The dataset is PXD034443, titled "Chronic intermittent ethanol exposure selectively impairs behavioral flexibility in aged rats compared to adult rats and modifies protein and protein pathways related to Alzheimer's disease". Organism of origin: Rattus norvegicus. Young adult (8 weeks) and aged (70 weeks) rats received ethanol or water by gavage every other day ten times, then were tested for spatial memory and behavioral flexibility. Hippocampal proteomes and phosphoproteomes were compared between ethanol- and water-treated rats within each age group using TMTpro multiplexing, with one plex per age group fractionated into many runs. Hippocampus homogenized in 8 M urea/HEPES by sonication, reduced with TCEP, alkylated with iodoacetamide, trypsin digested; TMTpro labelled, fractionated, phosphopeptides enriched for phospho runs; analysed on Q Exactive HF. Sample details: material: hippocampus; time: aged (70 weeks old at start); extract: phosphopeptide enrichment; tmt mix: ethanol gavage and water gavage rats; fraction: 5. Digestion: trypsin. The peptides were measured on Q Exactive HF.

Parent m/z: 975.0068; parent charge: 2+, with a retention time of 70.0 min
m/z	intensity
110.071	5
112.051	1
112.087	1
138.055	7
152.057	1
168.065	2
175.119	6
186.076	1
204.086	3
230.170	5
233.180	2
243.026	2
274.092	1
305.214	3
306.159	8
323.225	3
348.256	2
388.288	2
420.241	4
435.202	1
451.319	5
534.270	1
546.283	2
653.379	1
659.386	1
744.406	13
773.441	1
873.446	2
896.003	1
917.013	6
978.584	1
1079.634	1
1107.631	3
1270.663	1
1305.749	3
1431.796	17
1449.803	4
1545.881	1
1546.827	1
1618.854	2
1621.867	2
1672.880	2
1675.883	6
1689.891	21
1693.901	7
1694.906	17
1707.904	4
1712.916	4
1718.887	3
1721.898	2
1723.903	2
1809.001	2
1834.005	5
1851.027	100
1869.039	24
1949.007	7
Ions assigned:
175.119 → y1
306.159 → y2
435.202 → y3
534.270 → y4
744.406 → y6
873.446 → y7
1305.749 → y8
653.379 → y8++
420.241 → b1
1431.796 → y10-H3PO4
546.283 → b3-H3PO4
978.584 → b4-H3PO4
1107.631 → b5-H3PO4
659.386 → b7-H3PO4++
1545.881 → b9-H3PO4
773.441 → b9-H3PO4++
1949.007 → precursor
112.087 → imm(R-NH3)
305.214 → whole tag
Peptide candidates:
* (+304.21)-DGS(+79.97)K(+304.21)EPIVEMR 99%
Precursor mass error: +0.2 ppm | Share of listed intensity explained: 23% | Cleavages seen: 8 of 10 | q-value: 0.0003 | Protein: Neural cell adhesion molecule 2 (Ncam2, Q6RKB3) | Location: 763-773 | Species: Rattus norvegicus | Residues whose order the peaks leave open: G2-S3, P6-I7